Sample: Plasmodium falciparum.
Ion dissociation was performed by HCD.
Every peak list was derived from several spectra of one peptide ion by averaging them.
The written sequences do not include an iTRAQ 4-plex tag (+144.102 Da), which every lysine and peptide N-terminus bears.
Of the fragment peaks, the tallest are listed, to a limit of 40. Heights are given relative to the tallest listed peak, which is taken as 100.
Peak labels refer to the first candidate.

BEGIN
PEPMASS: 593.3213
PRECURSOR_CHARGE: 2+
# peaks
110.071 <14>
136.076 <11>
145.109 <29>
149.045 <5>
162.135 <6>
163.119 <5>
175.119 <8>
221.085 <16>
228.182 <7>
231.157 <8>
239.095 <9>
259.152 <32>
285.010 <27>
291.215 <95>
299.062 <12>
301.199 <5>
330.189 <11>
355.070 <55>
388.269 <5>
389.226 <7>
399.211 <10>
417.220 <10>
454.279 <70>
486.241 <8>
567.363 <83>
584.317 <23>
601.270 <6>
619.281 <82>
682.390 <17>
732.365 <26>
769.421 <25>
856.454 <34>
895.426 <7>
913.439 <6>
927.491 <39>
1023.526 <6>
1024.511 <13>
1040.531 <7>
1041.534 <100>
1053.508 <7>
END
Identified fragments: y1 +K (291.215), y2 +Y (454.279), y3 +L (567.363), y4 +D (682.390), y5 +S (769.421), y6 +S (856.454), y7 +A (927.491), b1 +N (259.152), b2 +A (330.189), b3 +S (417.220), b5 +SD (619.281), b6 +L (732.365), b7 +Y (895.426), b3-18 (399.211), b4-18 (486.241), b5-18 (601.270), a1 (231.157), a3 (389.226), prec-18(2+) (584.317), imm(Y) (136.076), tag ion (145.109)
Sequence: NASSDLYK [99%]
Mods: only the fixed ones
Theoretical neutral mass: 1184.6281 Da
Share of listed intensity explained: 67%
Cleavages seen: 7 of 7
Source protein: Plasmepsin V (PMV, Q8I6Z5)
Protein positions: 80-87
Stretches of unproven order: none